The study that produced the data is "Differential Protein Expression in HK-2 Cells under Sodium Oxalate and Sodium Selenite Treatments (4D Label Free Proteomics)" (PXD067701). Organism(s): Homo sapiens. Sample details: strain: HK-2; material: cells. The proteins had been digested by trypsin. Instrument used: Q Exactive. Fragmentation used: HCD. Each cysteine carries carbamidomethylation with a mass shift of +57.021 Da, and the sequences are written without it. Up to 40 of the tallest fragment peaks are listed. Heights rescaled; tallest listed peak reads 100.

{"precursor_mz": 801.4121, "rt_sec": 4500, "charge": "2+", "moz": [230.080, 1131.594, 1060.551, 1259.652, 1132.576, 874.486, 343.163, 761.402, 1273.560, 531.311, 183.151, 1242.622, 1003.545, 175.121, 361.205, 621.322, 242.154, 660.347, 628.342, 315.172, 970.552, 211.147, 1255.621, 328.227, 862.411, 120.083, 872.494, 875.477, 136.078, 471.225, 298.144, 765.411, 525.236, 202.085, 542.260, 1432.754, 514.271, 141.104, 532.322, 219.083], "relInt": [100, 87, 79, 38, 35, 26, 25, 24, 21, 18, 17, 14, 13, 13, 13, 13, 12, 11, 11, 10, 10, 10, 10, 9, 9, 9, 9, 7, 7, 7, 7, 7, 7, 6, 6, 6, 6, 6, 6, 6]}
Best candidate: DNIQAGELTEGIWR (prob. 0.99)
Chemical formula: C69H108N20O24
Precursor error: +15.7 ppm
Matched intensity: 72%
Cleavages seen: 11 of 13
Protein: FACT complex subunit SSRP1 (SSRP1, Q08945)
Species: Homo sapiens
Termini: one end was not made by the enzyme
Fragment assignments:
230.080	b2
1131.594	y10
1060.551	y9
1259.652	y11
874.486	y7
343.163	b3
761.402	y6
531.311	y4
1242.622	y11-NH3
1003.545	y8
175.121	y1
361.205	y2
621.322	y11-H2O²⁺
242.154	internal IQ
660.347	y5
315.172	a3
471.225	b4
525.236	b5-NH3
202.085	a2
542.260	b5
514.271	a5